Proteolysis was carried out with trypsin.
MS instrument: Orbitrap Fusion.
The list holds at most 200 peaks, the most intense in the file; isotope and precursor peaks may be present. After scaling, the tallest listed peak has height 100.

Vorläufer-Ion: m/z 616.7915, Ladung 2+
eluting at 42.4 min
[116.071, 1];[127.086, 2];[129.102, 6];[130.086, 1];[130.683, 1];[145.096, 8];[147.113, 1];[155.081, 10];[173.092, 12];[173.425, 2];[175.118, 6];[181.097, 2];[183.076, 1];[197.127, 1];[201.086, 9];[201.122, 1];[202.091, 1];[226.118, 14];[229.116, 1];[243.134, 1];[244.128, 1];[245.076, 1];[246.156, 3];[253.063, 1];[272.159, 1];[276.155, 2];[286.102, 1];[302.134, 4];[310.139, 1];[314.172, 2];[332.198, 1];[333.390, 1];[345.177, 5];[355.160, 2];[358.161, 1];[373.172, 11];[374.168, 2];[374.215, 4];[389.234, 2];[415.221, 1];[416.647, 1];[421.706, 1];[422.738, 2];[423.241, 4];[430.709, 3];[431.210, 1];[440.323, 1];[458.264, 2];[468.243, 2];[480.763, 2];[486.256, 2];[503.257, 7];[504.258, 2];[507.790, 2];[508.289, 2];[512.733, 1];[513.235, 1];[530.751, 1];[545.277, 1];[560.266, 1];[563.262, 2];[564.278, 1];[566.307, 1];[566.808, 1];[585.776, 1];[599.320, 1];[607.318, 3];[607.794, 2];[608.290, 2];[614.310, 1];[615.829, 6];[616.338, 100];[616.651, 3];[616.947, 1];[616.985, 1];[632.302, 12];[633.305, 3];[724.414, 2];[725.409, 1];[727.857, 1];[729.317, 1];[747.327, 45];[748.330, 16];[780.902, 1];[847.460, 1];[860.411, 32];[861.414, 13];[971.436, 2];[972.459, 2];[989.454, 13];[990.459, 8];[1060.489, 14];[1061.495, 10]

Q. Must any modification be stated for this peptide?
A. No, nothing to report.

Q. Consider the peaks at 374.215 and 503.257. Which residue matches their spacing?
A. The residue mass of glutamate (E) is 129.043, which matches the gap of 129.042.

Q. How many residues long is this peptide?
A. It has 11 residues.

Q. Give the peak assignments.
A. 175.12 = y_1 +R, 246.16 = y_2 +A, 374.22 = y_3 +Q, 503.26 = y_4 +E, 632.30 = y_5 +E, 747.33 = y_6 +D, 374.17 = y_6(2+), 860.41 = y_7 +I, 430.71 = y_7(2+), 989.45 = y_8 +E, 1060.49 = y_9 +A, 530.75 = y_9(2+), 173.09 = b_2 +AT, 244.13 = b_3 +A, 373.17 = b_4 +E, 486.26 = b_5 +I, 729.32 = y_6-18, 421.71 = y_7-18(2+), 971.44 = y_8-18, 155.08 = b_2-18, 226.12 = b_3-18, 355.16 = b_4-18, 468.24 = b_5-18, 145.10 = a_2, 345.18 = a_4, 458.26 = a_5, 183.08 = AE-18 internal, 201.09 = AE internal, 243.13 = EI internal, 245.08 = DE internal, 302.13 = TAE internal, 314.17 = AEI internal, 358.16 = EID internal, 415.22 = TAEI internal, 202.09 = AE internal 13C, 431.21 = y_7(2+) 13C, 504.26 = y_4 13C, 633.31 = y_5 13C, 748.33 = y_6 13C, 861.41 = y_7 13C, 990.46 = y_8 13C, 1061.50 = y_9 13C

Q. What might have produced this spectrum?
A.
#1 ATAEIDEEQAR (0.99)

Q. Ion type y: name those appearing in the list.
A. y1, y2, y3, y4, y5, y6, y7, y8 and y9.